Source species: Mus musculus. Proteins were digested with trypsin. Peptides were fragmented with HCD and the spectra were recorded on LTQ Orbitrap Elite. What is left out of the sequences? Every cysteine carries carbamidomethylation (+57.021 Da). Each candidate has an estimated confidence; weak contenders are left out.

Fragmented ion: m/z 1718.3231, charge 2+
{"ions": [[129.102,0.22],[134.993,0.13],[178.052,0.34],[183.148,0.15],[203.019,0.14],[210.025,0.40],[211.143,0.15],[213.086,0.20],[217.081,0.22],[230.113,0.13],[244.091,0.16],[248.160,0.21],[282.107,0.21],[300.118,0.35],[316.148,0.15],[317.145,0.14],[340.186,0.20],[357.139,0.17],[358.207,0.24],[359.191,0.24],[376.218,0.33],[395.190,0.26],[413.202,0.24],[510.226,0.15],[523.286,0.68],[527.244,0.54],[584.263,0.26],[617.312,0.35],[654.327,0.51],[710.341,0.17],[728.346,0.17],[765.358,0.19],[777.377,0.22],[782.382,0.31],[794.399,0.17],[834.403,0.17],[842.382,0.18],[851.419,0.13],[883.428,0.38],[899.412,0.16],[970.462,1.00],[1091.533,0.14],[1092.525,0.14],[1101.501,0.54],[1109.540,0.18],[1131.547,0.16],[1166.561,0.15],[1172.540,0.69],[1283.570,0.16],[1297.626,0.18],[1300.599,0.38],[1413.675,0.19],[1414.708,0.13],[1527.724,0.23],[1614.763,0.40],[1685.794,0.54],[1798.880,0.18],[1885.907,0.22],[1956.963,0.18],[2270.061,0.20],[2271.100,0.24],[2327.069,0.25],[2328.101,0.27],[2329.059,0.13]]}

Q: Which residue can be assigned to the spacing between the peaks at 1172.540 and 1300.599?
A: It works out to 128.059, which fits glutamine (Q) (residue mass 128.059).

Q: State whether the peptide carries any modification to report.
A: No, nothing to report.

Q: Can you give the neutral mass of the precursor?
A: 3434.632 Da, where the mass equals 2 times (m/z − 1.00728).

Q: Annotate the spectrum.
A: 248.160 is y2+ +TK; 376.218 is y3+ +Q; 523.286 is y4+ +F; 654.327 is y5+ +M; 782.382 is y6+ +Q; 883.428 is y7+ +T; 970.462 is y8+ +S; 1101.501 is y9+ +M; 1172.540 is y10+ +A; 1300.599 is y11+ +Q; 1413.675 is y12+ +L; 1527.724 is y13+ +N; 1614.763 is y14+ +S; 1685.794 is y15+ +A; 1798.880 is y16+ +I; 1885.907 is y17+ +S; 1956.963 is y18+ +A; 2270.061 is y21+ +PSE; 2327.069 is y22+ +G; 1297.626 is y25++ +GPL; 217.081 is b2+ +SE; 316.148 is b3+ +V; 413.202 is b4+ +P; 728.346 is b7+ +DSL; 842.382 is b8+ +N; 899.412 is b9+ +G; 1109.540 is b11+ +PL; 1166.561 is b12+ +G; 129.102 is y1-H2O+; 358.207 is y3-H2O+; 359.191 is y3-NH3+; 765.358 is y6-NH3+; 1283.570 is y11-NH3+; 395.190 is b4-H2O+; 710.341 is b7-H2O+; 1091.533 is b11-H2O+; 1092.525 is b11-NH3+; 183.148 is int(PL-CO); 211.143 is int(PL); 213.086 is int(PD); 230.113 is int(TQ); 282.107 is int(PDS-H2O); 300.118 is int(PDS); 317.145 is int(STQ); 527.244 is int(PDSLN); 584.263 is int(PDSLNG)

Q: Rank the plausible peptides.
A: SEVPDSLNGPLGPSEASIASNLQAMSTQMFQTK
P(correct): 0.99

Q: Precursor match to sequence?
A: The computed m/z is 1718.3240; the error is therefore -0.5 ppm.

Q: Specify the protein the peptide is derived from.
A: Nonsense-mediated mRNA decay factor SMG5 (Smg5, Q6ZPY2), residues 547 to 579.

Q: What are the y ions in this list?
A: y2, y3, y4, y5, y6, y7, y8, y9, y10, y11, y12, y13, y14, y15, y16, y17, y18, y21, y22 and y25.